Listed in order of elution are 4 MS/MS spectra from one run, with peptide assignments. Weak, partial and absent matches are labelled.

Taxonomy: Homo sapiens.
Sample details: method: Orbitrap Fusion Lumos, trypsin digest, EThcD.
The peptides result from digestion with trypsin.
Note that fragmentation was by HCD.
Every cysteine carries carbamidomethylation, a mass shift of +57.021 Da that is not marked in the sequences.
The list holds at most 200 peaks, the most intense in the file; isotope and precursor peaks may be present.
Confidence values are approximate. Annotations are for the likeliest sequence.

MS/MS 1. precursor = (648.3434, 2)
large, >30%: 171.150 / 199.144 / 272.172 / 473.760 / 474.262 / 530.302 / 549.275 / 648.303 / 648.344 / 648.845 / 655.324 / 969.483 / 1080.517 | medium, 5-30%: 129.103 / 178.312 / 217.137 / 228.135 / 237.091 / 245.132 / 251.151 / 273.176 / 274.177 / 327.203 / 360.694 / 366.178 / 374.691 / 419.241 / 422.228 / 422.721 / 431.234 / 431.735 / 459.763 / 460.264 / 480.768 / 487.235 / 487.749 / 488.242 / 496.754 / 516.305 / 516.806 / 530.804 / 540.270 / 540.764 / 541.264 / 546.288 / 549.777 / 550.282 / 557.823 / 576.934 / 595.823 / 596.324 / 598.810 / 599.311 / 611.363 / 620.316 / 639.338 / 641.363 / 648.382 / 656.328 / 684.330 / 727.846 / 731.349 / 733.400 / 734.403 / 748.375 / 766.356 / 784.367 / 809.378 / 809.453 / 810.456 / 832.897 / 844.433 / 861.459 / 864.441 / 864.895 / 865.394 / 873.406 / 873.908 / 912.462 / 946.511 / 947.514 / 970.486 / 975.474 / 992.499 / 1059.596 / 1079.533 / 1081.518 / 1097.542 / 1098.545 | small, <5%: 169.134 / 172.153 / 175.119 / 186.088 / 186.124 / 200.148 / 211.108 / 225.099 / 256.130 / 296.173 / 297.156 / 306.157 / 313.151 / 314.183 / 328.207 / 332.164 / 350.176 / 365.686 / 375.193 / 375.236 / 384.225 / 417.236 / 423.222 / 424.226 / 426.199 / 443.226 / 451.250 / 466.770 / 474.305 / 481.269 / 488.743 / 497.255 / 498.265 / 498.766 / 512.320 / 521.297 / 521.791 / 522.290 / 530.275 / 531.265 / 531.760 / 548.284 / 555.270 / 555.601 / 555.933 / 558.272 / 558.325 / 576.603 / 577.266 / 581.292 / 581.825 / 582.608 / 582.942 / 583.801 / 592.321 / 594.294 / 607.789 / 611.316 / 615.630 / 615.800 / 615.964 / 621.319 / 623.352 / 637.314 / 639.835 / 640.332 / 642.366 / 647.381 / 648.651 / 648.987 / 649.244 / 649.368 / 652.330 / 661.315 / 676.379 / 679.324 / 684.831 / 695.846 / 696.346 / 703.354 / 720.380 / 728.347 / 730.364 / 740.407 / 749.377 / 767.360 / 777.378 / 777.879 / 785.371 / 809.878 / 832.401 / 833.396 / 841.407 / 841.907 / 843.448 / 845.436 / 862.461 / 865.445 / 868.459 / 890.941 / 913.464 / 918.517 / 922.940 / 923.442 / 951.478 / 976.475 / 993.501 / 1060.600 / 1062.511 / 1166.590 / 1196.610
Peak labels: 171.150 = a2+; 172.153 = a2+ M+1; 186.088 = internal-QG; 186.124 = internal-GK; 199.144 = b2+; 200.148 = b2+ M+1; 217.137 = internal-LM-CO; 228.135 = internal-VQ; 237.091 = y2+; 245.132 = internal-LM; 251.151 = internal-HL; 306.157 = internal-PAH; 314.183 = internal-QGK; 327.203 = b3+; 328.207 = b3+ M+1; 332.164 = y3-H2O+; 350.176 = y3+; 384.225 = b4+; 419.241 = internal-PAHL; 443.226 = internal-QGKE; 473.760 = b9++; 474.262 = b9++ M+1; 487.235 = y4+; 488.242 = y4+ M+1; 512.320 = b5+; 521.297 = b10-H2O++; 521.791 = b10-NH3++; 522.290 = b10-NH3++ M+1; 530.302 = b10++; 530.804 = b10++ M+1; 540.764 = y10-NH3++; 541.264 = y10-NH3++ M+1; 549.275 = y10++; 549.777 = y10++ M+1; 550.282 = internal-PAHLM; 558.272 = y5+; 595.823 = b11++; 596.324 = b11++ M+1; 598.810 = y11++; 599.311 = y11++ M+1; 623.352 = b6-H2O+; 637.314 = y6-H2O+; 639.338 = prec-H2O++; 639.835 = prec-H2O++ M+1; 640.332 = prec-H2O++ M+2; 641.363 = b6+; 642.366 = b6+ M+1; 648.344 = prec++; 648.845 = prec++ M+1; 655.324 = y6+; 656.328 = y6+ M+1; 766.356 = y7-H2O+; 767.360 = y7-H2O+ M+1; 784.367 = y7+; 785.371 = y7+ M+1; 809.453 = b8+; 810.456 = b8+ M+1; 912.462 = y8+; 913.464 = y8+ M+1; 918.517 = a9+; 946.511 = b9+; 947.514 = b9+ M+1; 951.478 = y9-H2O+; 969.483 = y9+; 970.486 = y9+ M+1; 1059.596 = b10+; 1060.600 = b10+ M+1; 1079.533 = y10-H2O+; 1080.517 = y10-NH3+; 1081.518 = y10-NH3+ M+1; 1097.542 = y10+; 1098.545 = y10+ M+1; 1196.610 = y11+
Potential peptides:
- VVQGKEPAHLMS (prob. 99%)
Monoisotopic mass: 1294.6704 Da
Precursor error: +1.5 ppm
Intensity explained: 59%
Backbone bonds with an ion: 11 of 11
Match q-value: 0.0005
Order taken from the database: none

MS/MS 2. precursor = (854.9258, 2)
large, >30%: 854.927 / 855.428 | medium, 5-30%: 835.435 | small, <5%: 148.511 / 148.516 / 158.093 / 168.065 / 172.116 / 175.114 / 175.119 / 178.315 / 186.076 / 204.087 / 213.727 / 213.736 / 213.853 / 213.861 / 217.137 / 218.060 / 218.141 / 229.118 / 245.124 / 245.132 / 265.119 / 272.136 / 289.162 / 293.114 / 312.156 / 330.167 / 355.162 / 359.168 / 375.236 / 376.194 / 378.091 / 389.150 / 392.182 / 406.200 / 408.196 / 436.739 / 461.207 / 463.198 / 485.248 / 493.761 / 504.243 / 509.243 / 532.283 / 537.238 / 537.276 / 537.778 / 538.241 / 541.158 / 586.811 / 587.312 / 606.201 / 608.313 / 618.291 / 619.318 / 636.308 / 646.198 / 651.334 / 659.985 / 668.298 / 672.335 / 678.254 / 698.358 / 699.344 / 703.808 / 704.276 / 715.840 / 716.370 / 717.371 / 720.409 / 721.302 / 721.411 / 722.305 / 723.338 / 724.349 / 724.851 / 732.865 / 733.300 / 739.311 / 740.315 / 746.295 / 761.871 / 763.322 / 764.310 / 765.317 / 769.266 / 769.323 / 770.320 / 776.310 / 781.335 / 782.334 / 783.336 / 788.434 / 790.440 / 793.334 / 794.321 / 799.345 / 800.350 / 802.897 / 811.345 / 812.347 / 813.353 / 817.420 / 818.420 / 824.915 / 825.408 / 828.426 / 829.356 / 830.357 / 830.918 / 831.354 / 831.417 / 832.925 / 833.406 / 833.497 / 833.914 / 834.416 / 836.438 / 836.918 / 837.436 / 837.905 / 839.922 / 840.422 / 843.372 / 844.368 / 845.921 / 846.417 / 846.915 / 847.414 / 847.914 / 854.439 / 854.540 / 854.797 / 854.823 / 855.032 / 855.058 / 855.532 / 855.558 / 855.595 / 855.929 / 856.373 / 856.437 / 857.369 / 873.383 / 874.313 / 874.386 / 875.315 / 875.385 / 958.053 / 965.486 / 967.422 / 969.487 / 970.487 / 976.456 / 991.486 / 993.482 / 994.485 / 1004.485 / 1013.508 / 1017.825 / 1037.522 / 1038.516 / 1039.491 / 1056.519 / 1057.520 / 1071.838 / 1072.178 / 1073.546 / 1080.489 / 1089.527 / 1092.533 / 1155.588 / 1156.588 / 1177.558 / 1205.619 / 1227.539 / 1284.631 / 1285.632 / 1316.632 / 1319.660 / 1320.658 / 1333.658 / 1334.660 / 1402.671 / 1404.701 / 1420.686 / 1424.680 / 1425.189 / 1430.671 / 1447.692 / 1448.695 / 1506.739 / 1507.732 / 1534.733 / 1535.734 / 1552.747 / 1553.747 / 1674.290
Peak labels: 158.093 = y1-NH3+; 175.119 = y1+; 217.137 = a2+; 218.141 = a2+ M+1; 229.118 = internal-EV; 245.132 = b2+; 265.119 = internal-YE-CO; 272.136 = y2-NH3+; 289.162 = y2+; 293.114 = internal-YE; 359.168 = y3-NH3+; 376.194 = y3+; 392.182 = internal-YEV; 406.200 = internal-IYE; 408.196 = b3+; 436.739 = y8++; 485.248 = y9-NH3++; 493.761 = y9++; 509.243 = a4+; 532.283 = y5+; 537.238 = b4+; 537.276 = y10++; 537.778 = y10++ M+1; 538.241 = b4+ M+1; 586.811 = y11++; 587.312 = y11++ M+1; 608.313 = a5+; 618.291 = b5-H2O+; 619.318 = y6+; 636.308 = b5+; 651.334 = y12++; 698.358 = y7-H2O+; 699.344 = y7-NH3+; 716.370 = y7+; 717.371 = y7+ M+1; 723.338 = b6+; 724.349 = y13-NH3++; 724.851 = y13-NH3++ M+1; 732.865 = y13++; 845.921 = prec-H2O++; 846.417 = prec-NH3++; 846.915 = prec-NH3++ M+1; 847.414 = prec-NH3++ M+2; 847.914 = prec-NH3++ M+3; 854.927 = prec++; 855.428 = prec++ M+1; 965.486 = a8+; 969.487 = y9-NH3+; 970.487 = y9-NH3+ M+1; 976.456 = b8-NH3+; 993.482 = b8+; 994.485 = b8+ M+1; 1056.519 = y10-NH3+; 1057.520 = y10-NH3+ M+1; 1073.546 = y10+; 1155.588 = y11-NH3+; 1156.588 = y11-NH3+ M+1; 1177.558 = b10+; 1284.631 = y12-NH3+; 1285.632 = y12-NH3+ M+1; 1316.632 = b12-NH3+; 1333.658 = b12+; 1334.660 = b12+ M+1; 1402.671 = b13-H2O+; 1420.686 = b13+; 1447.692 = y13-NH3+; 1448.695 = y13-NH3+ M+1; 1506.739 = a14+; 1507.732 = a14+ M+1; 1534.733 = b14+; 1535.734 = b14+ M+1
Potential peptides:
- MIYEVSNRPSGVSNR (prob. 99%)
Monoisotopic mass: 1707.8363 Da
Precursor error: +0.5 ppm
Intensity explained: 83%
Backbone bonds with an ion: 12 of 14
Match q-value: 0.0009
Order taken from the database: M1-I2, G11-V12

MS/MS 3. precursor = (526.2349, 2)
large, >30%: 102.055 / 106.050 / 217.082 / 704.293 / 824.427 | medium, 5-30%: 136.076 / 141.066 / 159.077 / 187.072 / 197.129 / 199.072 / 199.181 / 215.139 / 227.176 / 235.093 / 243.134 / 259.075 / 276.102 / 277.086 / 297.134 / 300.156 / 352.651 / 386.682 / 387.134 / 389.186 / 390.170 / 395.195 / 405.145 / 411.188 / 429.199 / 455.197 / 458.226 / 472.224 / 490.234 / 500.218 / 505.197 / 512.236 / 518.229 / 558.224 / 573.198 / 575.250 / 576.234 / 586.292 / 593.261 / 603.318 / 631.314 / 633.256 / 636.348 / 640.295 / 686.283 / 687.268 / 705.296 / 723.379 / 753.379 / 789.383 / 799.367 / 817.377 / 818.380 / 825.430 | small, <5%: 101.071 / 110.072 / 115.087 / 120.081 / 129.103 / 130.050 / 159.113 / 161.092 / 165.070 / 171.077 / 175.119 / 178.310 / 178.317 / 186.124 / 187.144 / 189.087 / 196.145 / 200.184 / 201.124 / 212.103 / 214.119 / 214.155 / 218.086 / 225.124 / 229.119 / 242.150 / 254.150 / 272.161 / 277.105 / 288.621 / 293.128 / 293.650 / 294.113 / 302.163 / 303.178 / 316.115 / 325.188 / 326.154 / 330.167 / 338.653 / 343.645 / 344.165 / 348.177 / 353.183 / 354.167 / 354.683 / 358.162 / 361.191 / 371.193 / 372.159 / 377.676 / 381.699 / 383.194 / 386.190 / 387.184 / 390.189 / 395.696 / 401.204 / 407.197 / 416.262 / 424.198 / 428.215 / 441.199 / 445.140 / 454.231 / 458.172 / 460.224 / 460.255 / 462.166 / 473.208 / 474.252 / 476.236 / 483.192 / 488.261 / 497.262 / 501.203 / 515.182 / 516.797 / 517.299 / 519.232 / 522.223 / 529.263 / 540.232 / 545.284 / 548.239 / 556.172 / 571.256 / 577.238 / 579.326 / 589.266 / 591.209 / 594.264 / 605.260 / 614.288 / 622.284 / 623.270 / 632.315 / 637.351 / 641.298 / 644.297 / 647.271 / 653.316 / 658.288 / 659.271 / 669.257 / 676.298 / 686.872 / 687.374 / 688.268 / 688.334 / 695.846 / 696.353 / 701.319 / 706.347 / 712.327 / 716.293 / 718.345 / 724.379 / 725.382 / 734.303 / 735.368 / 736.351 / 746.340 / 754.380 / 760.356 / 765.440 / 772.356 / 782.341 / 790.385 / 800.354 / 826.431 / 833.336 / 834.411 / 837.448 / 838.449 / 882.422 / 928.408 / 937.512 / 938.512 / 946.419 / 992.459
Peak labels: 101.071 = imm. Q; 102.055 = imm. E; 106.050 = y1+; 159.077 = a2+; 187.072 = b2+; 217.082 = y2-H2O+; 218.086 = y2-H2O+ M+1; 235.093 = y2+; 272.161 = a3+; 300.156 = b3+; 330.167 = y3-H2O+; 348.177 = y3+; 353.183 = internal-QIE-H2O; 358.162 = internal-DLE; 371.193 = internal-QIE; 372.159 = internal-LEM[Oxidation]-H2O; 387.134 = internal-EM[Oxidation]Q-H2O; 389.186 = internal-M[Oxidation]QI; 390.170 = internal-LEM[Oxidation]; 390.189 = internal-M[Oxidation]QI M+1; 401.204 = a4+; 405.145 = internal-EM[Oxidation]Q; 411.188 = b4-H2O+; 429.199 = b4+; 458.226 = y4-H2O+; 476.236 = y4+; 505.197 = internal-DLEM[Oxidation]; 512.236 = b5-CH4SO+; 518.229 = internal-LEM[Oxidation]Q; 519.232 = internal-LEM[Oxidation]Q M+1; 548.239 = a5+; 558.224 = b5-H2O+; 576.234 = b5+; 577.238 = b5+ M+1; 605.260 = y5-H2O+; 623.270 = y5+; 640.295 = b6-CH4SO+; 641.298 = b6-CH4SO+ M+1; 676.298 = a6+; 686.283 = b6-H2O+; 687.268 = b6-NH3+; 688.268 = b6-NH3+ M+1; 704.293 = b6+; 705.296 = b6+ M+1; 734.303 = y6-H2O+; 753.379 = b7-CH4SO+; 754.380 = b7-CH4SO+ M+1; 789.383 = a7+; 790.385 = a7+ M+1; 799.367 = b7-H2O+; 800.354 = b7-NH3+; 817.377 = b7+; 818.380 = b7+ M+1; 882.422 = b8-CH4SO+; 928.408 = b8-H2O+; 946.419 = b8+
Potential peptides:
- ADLEM[Oxidation]QIES (prob. 99%)
Monoisotopic mass: 1050.4539 Da
Precursor error: +1.2 ppm
Intensity explained: 50%
Backbone bonds with an ion: 7 of 8
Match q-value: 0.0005
Order taken from the database: A1-D2

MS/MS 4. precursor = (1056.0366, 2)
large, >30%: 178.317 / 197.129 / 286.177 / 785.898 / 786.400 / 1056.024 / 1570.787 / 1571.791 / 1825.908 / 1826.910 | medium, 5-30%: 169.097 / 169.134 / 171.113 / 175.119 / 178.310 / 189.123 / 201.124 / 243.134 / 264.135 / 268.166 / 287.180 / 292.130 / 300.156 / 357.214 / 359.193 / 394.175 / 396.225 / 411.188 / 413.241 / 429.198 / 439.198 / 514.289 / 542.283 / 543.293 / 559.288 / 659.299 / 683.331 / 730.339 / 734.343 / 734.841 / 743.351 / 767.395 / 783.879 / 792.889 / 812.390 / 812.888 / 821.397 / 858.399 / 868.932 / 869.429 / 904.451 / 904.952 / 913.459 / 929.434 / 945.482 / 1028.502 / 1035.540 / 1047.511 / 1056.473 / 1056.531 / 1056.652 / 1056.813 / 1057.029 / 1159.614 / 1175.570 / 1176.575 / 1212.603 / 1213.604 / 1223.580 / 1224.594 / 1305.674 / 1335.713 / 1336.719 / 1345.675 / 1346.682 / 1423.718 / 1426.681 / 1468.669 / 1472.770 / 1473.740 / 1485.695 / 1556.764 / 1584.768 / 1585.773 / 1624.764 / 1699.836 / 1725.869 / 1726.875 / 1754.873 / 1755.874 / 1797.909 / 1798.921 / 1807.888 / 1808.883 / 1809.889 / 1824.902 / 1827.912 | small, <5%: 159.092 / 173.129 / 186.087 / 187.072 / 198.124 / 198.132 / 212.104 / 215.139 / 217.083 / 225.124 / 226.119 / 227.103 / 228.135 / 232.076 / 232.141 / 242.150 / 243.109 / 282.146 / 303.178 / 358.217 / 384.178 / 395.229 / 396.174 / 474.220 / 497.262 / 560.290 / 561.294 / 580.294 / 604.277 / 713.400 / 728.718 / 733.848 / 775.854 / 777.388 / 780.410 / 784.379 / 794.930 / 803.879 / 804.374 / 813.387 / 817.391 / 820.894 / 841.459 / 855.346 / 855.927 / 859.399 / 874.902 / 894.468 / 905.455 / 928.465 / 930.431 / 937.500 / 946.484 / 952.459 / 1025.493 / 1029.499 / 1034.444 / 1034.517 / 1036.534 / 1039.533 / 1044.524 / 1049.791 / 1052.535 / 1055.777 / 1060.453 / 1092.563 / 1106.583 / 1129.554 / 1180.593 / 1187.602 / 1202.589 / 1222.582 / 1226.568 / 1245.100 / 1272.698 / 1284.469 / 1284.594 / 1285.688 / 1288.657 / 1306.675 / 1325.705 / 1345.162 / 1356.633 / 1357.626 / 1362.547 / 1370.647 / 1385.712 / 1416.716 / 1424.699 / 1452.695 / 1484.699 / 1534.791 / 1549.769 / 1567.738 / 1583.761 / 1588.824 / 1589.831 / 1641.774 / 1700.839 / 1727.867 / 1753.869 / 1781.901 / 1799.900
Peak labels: 171.113 = y2-H2O+; 189.123 = y2+; 264.135 = a2+; 286.177 = y3+; 287.180 = y3+ M+1; 292.130 = b2+; 357.214 = y4+; 358.217 = y4+ M+1; 439.198 = b3+; 734.343 = b12-H2O++; 734.841 = b12-NH3++; 743.351 = b12++; 783.879 = b13-H2O++; 784.379 = b13-H2O++ M+1; 792.889 = b13++; 812.390 = b14-H2O++; 812.888 = b14-H2O++ M+1; 813.387 = b14-H2O++ M+2; 821.397 = b14++; 868.932 = b15-H2O++; 869.429 = b15-H2O++ M+1; 904.451 = b16-H2O++; 904.952 = b16-H2O++ M+1; 905.455 = b16-H2O++ M+2; 913.459 = b16++; 1325.705 = y13+; 1356.633 = b11+; 1357.626 = b11+ M+1; 1468.669 = b12-NH3+; 1472.770 = y14+; 1485.695 = b12+; 1556.764 = a13+; 1567.738 = b13-NH3+; 1584.768 = b13+; 1585.773 = b13+ M+1; 1624.764 = b14-NH3+; 1641.774 = b14+; 1726.875 = a15+; 1727.867 = a15+ M+1; 1754.873 = b15+; 1755.874 = b15+ M+1; 1797.909 = a16+; 1798.921 = a16+ M+1; 1807.888 = b16-H2O+; 1808.883 = b16-NH3+; 1809.889 = b16-NH3+ M+1; 1825.908 = b16+; 1826.910 = b16+ M+1; 1827.912 = b16+ M+2
Potential peptides:
- QYFTVFDRANNQ[Deamidated]VGLAPVA (prob. 40%)
- QYFTVFDRANN[Deamidated]QVGLAPVA (prob. 30%)
- QYFTVFDRAN[Deamidated]NQVGLAPVA (prob. 25%)